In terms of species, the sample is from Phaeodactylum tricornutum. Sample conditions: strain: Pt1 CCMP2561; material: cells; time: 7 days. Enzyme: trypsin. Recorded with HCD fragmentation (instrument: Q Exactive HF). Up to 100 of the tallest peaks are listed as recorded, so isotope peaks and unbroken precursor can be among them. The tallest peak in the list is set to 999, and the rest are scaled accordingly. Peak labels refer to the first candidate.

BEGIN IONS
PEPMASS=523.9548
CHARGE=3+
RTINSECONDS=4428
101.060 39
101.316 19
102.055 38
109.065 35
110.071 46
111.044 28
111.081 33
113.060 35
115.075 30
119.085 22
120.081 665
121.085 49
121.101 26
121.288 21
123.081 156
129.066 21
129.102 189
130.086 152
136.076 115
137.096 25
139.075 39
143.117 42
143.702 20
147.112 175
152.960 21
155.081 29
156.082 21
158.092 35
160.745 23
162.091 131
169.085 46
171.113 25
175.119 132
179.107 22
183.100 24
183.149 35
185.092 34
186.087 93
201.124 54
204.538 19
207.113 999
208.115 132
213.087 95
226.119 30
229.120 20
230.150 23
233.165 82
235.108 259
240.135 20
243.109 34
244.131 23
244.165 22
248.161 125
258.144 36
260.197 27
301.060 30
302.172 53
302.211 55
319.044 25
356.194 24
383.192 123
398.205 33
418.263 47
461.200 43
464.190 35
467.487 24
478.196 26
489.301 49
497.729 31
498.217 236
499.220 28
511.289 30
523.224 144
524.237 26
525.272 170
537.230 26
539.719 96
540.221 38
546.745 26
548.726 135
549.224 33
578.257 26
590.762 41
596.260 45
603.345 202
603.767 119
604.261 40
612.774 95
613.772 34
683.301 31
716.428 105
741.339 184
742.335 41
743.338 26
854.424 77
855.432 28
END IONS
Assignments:
| m/z | ion |
|---|---|
| 147.112 | y1 |
| 248.161 | y2 |
| 418.263 | y4 |
| 489.301 | y5 |
| 603.345 | y6 |
| 302.172 | y6 2+ |
| 716.428 | y7 |
| 244.131 | b2 |
| 398.205 | b4 |
| 511.289 | b5 |
| 741.339 | b7 |
| 854.424 | b8 |
| 129.102 | y1-H2O |
| 130.086 | y1-NH3 |
| 230.150 | y2-H2O |
| 201.124 | y4-NH3 2+ |
| 226.119 | b2-H2O |
| 162.091 | b3-H2O 2+ |
| 243.109 | internal NAG |
| 356.194 | internal LNAG |
| 383.192 | internal DPGL |
| 498.217 | internal PGLDD |
| 499.220 | internal PGLDD iso1 |
| 742.335 | b7 iso1 |
| 743.338 | b7 iso2 |
| 855.432 | b8 iso1 |
Candidates:
  KDPGLDDLLNAGLTK: 99%
Mods: none
Formula: C68H116N18O24
Calculated monoisotopic mass: 1568.8410 Da
Precursor mass error: +1.0 ppm
Share of listed intensity explained: 30%
Source protein: Uncharacterized protein (PHATRDRAFT_32272, B7FQP9)
Species: Phaeodactylum tricornutum
Precursor neutral mass: 1568.843 Da
Order not fixed by the main ion series: K1-D2, P3-G4, G12-L13